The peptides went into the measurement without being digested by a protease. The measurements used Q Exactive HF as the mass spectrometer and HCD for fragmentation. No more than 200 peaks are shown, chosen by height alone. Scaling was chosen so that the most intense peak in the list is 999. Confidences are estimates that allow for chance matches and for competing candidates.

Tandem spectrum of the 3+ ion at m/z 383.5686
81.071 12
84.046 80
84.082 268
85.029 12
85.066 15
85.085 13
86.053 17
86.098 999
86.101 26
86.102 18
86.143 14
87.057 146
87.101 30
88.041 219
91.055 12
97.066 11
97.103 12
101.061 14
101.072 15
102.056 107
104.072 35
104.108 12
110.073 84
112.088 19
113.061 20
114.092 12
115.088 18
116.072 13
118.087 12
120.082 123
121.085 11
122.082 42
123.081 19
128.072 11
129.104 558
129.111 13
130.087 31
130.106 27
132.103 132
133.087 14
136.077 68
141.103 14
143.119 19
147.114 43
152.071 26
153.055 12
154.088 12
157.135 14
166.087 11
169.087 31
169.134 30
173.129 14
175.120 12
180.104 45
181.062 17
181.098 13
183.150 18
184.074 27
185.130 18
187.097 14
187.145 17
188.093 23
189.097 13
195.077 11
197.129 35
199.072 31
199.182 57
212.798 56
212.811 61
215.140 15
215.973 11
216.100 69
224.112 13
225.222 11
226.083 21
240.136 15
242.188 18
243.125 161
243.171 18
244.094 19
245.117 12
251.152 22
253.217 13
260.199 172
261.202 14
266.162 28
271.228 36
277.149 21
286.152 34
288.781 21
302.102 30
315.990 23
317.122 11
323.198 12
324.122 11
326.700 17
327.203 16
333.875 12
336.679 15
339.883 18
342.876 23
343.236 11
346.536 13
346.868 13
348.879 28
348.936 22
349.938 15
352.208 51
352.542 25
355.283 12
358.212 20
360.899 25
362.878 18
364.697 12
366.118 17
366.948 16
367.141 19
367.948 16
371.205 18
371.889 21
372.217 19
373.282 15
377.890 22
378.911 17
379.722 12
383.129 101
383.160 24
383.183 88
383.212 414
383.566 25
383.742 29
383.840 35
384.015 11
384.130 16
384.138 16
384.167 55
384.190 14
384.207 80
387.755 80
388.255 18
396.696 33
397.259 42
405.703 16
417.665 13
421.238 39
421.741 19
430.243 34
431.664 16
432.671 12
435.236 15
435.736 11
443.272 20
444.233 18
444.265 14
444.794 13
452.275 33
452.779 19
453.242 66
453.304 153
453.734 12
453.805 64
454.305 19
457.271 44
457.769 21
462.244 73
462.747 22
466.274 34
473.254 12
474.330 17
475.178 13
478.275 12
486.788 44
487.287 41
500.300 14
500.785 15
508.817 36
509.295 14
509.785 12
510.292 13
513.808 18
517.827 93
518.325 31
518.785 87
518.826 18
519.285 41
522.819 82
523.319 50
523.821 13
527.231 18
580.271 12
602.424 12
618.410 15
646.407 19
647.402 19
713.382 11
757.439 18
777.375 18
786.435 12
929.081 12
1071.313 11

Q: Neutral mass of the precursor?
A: 1147.684 Da, which is the difference m/z − 1.00728 multiplied by 3.

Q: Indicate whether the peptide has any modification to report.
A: No, nothing to report.

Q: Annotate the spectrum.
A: 132.103 [y1], 260.199 [y2], 373.282 [y3], 187.145 [y3^2+], 474.330 [y4], 602.424 [y5], 453.304 [y7^2+], 517.827 [y8^2+], 244.094 [b2], 509.295 [b8^2+], 114.092 [y1-18], 242.188 [y2-18], 243.171 [y2-17], 444.794 [y7-17^2+], 508.817 [y8-18^2+], 226.083 [b2-18], 500.785 [b8-17^2+], 87.057 [a1], 216.100 [a2], 377.890 [precursor-17^3+], 383.566 [precursor^3+], 343.236 [int(KTI)], 84.046 [Imm-E-18], 84.082 [Imm-K-17], 86.098 [Imm-L/I], 102.056 [Imm-E], 112.088 [Imm-R-17], 120.082 [Imm-F], 129.111 [Imm-R], 85.085 [Imm-K-17 isotope], 121.085 [Imm-F isotope], 261.202 [y2 isotope], 453.805 [y7^2+ isotope], 454.305 [y7^2+ 2nd isotope], 518.325 [y8^2+ isotope], 518.826 [y8^2+ 2nd isotope]

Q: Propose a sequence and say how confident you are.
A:
#1 NEFRKTIKL: confident, 99%

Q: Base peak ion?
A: m/z 86.098 is due to Imm-L/I, that is, the immonium ion of leucine or isoleucine.

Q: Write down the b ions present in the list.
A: b2 and b8.

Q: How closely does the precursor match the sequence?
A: m/z calculated: 383.5644. Resulting error: +11.0 ppm.

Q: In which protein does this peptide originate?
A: Nuclear protein AMMECR1 (AMMECR1, Q9Y4X0), residues 286 to 294.